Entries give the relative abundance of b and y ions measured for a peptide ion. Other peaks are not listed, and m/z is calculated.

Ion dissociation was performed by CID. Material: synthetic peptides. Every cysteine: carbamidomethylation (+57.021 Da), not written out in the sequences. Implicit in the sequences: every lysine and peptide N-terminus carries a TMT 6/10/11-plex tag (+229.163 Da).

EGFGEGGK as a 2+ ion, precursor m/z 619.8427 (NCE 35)
* 359.213 <47> (b1)
* 376.276 <59> (y1)
* 416.234 <21> (b2)
* 433.297 <15> (y2)
* 440.740 <4> (y7²⁺)
* 490.319 <100> (y3)
* 563.303 <53> (b3)
* 676.383 <56> (y5)
* 749.367 <71> (b5)
* 806.388 <9> (b6)
* 823.451 <20> (y6)
* 863.410 <19> (b7)
* 880.473 <79> (y7)

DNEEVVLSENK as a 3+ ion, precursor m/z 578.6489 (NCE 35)
* 345.197 <9> (b1)
* 353.700 <9> (y4²⁺)
* 376.276 <79> (y1)
* 410.242 <21> (y5²⁺)
* 459.240 <23> (b2)
* 459.777 <55> (y6²⁺)
* 490.319 <100> (y2)
* 509.311 <5> (y7²⁺)
* 588.283 <7> (b3)
* 619.361 <41> (y3)
* 638.353 <5> (y9²⁺)
* 695.375 <4> (y10²⁺)
* 706.393 <45> (y4)
* 717.325 <11> (b4)
* 816.394 <29> (b5)
* 819.477 <11> (y5)
* 915.462 <50> (b6)
* 918.546 <2> (y6)
* 1028.546 <18> (b7)

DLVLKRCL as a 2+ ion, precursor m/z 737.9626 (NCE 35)
* 345.197 <13> (b1)
* 448.234 <2> (y3)
* 458.281 <7> (b2)
* 459.791 <2> (y5²⁺)
* 509.326 <19> (y6²⁺)
* 514.349 <4> (b5²⁺)
* 557.350 <10> (b3)
* 565.868 <100> (y7²⁺)
* 592.400 <16> (b6²⁺)
* 670.434 <5> (b4)
* 672.415 <26> (b7²⁺)
* 805.492 <5> (y4)
* 918.576 <9> (y5)
* 1017.644 <7> (y6)
* 1027.692 <6> (b5)
* 1130.728 <13> (y7)

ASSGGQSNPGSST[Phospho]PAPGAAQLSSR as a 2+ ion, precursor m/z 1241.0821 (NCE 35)
* 475.271 <1> (b3)
* 532.293 <2> (b4)
* 589.314 <2> (b5)
* 590.326 <1> (y5)
* 661.363 <2> (y6)
* 717.373 <4> (b6)
* 732.400 <3> (y7)
* 789.421 <1> (y8)
* 804.405 <4> (b7)
* 839.383 <1> (y17²⁺)
* 882.899 <2> (y18²⁺)
* 886.474 <34> (y9)
* 918.448 <25> (b8)
* 946.929 <2> (y19²⁺)
* 957.511 <3> (y10)
* 1003.950 <4> (y21²⁺)
* 1015.501 <2> (b9)
* 1047.466 <1> (y22²⁺)
* 1054.564 <100> (y11)
* 1072.522 <5> (b10)
* 1090.982 <2> (y23²⁺)
* 1159.554 <9> (b11)
* 1246.586 <2> (b12)
* 1322.610 <1> (y13)
* 1409.642 <2> (y14)
* 1427.600 <1> (b13)
* 1466.664 <4> (y15)
* 1563.716 <9> (y16)
* 1595.690 <12> (b15)
* 1677.759 <1> (y17)
* 1764.791 <1> (y18)

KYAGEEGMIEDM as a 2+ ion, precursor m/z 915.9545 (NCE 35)
* 568.821 <12> (b6²⁺)
* 587.428 <4> (b1)
* 597.332 <27> (b7²⁺)
* 662.852 <42> (b8²⁺)
* 719.394 <22> (b9²⁺)
* 750.491 <3> (b2)
* 783.916 <28> (b10²⁺)
* 821.529 <4> (b3)
* 824.316 <2> (y7)
* 841.429 <100> (b11²⁺)
* 878.550 <2> (b4)
* 1007.593 <5> (b5)
* 1136.635 <5> (b6)
* 1193.657 <3> (b7)
* 1324.697 <6> (b8)
* 1437.781 <3> (b9)

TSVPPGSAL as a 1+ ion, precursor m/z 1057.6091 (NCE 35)
* 331.218 <3> (b1)
* 418.250 <13> (b2)
* 444.245 <5> (y5)
* 517.318 <49> (b3)
* 541.298 <100> (y6)
* 614.371 <4> (b4)
* 640.366 <3> (y7)
* 768.445 <4> (b6)
* 855.477 <12> (b7)
* 926.514 <19> (b8)

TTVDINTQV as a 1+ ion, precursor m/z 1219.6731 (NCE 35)
* 432.266 <6> (b2)
* 531.334 <11> (b3)
* 574.320 <2> (y5)
* 646.361 <100> (b4)
* 759.445 <45> (b5)
* 873.488 <41> (b6)
* 974.536 <28> (b7)
* 1102.594 <56> (b8)

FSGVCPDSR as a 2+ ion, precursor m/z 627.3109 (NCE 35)
* 262.151 <62> (y2)
* 377.239 <5> (b1)
* 464.271 <2> (b2)
* 474.231 <3> (y4)
* 521.292 <3> (b3)
* 620.361 <5> (b4)
* 780.391 <15> (b5)
* 790.351 <3> (y7)
* 877.383 <8> (y8)
* 992.471 <100> (b7)
* 1079.503 <2> (b8)

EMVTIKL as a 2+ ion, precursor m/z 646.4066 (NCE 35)
* 359.213 <26> (b1)
* 489.360 <35> (y2)
* 490.253 <37> (b2)
* 580.859 <100> (b6²⁺)
* 589.322 <64> (b3)
* 602.444 <18> (y3)
* 690.369 <17> (b4)
* 703.492 <39> (y4)
* 802.560 <23> (y5)
* 803.453 <26> (b5)
* 933.600 <28> (y6)

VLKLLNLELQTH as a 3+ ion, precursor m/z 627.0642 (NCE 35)
* 257.124 <7> (y2)
* 329.239 <2> (b1)
* 385.183 <1> (y3)
* 400.294 <4> (b3²⁺)
* 442.323 <2> (b2)
* 456.836 <8> (b4²⁺)
* 498.267 <4> (y4)
* 513.378 <14> (b5²⁺)
* 570.399 <28> (b6²⁺)
* 691.463 <93> (b8²⁺)
* 740.394 <2> (y6)
* 748.005 <59> (b9²⁺)
* 775.977 <4> (y11²⁺)
* 812.034 <100> (b10²⁺)
* 854.437 <11> (y7)
* 862.558 <60> (b11²⁺)
* 1025.749 <1> (b5)